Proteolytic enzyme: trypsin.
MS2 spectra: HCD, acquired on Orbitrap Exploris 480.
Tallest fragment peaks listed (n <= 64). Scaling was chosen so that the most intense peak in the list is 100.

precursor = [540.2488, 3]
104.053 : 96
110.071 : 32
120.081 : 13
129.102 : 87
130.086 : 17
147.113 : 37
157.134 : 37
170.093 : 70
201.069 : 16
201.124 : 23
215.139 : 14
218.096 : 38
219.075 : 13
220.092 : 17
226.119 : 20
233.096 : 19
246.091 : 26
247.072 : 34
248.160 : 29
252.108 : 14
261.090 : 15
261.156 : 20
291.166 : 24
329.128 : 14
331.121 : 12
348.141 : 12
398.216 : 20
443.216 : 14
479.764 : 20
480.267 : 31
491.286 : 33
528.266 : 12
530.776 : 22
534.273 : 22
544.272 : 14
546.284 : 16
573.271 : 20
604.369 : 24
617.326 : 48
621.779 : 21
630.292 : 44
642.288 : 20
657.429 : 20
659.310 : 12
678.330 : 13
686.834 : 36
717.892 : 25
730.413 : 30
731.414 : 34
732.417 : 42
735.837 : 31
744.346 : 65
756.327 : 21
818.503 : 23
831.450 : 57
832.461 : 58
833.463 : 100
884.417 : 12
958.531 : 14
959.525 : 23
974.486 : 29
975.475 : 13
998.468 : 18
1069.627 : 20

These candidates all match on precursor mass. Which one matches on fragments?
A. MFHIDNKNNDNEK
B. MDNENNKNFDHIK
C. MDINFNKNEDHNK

Choice C, MDINFNKNEDHNK.

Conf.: 0.99
Fragment ions:
104.053  imm(M)
110.071  imm(H)
120.081  imm(F)
129.102  y1-H2O
130.086  y1-NH3
147.113  y1
247.072  b2
261.156  y2
398.216  y3
573.271  y9^2
621.779  y10-NH3^2
630.292  y10^2
642.288  y5
686.834  y11^2
735.837  y12-NH3^2
744.346  y12^2
756.327  y6
884.417  y7
998.468  y8